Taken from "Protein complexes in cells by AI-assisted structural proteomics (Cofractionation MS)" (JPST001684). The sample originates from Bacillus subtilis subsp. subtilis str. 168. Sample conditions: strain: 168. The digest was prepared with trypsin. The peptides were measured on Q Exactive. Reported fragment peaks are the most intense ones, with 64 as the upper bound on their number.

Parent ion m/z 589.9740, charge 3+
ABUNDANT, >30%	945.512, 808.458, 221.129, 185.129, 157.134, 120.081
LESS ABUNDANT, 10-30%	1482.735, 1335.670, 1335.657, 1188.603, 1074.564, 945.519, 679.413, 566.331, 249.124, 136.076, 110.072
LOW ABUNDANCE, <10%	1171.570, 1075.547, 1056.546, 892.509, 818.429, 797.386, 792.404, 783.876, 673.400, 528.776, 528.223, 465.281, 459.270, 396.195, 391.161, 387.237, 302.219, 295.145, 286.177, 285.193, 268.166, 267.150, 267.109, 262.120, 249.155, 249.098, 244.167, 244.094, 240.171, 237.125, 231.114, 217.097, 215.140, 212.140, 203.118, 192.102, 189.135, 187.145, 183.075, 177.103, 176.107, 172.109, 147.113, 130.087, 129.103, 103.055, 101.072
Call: ALTFFNEHELTYLR[+14.0157] 90%
Formula: C83H122N20O23 | Precursor error: +0.6 ppm | Intensity explained: 86% | Bonds covered: 12 of 13 | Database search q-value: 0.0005 | Source protein: Glucose-6-phosphate isomerase (pgi, P80860) | Stretches of unproven order: A1-L2
Matched peaks: 157.134 -> a2, 120.081 -> imm F, 221.129 -> int(TF-CO), 808.458 -> y6, 185.129 -> b2, 945.512 -> y7, 1188.603 -> y9, 1335.670 -> y10, 679.413 -> y5, 110.072 -> imm H, 249.124 -> int(TF), 566.331 -> y4, 1074.564 -> y8, 136.076 -> imm Y, 1482.735 -> y11, 465.281 -> y3, 792.404 -> y12 2+, 262.120 -> int(FN), 267.150 -> int(FF-CO), 286.177 -> b3, 302.219 -> y2, 268.166 -> b3-H2O, 231.114 -> int(TF-H2O), 267.109 -> int(EH), 215.140 -> int(LT), 295.145 -> int(FF), 189.135 -> y1, 391.161 -> int(FNE), 285.193 -> y2-NH3, 172.109 -> y1-NH3, 187.145 -> int(LT-CO), 244.094 -> int(NE), 528.776 -> y8-H2O 2+, 1056.546 -> y8-H2O, 1171.570 -> y9-NH3, 528.223 -> int(FNEH), 249.098 -> int(EH-H2O), 783.876 -> y12-NH3 2+, 396.195 -> int(TFF)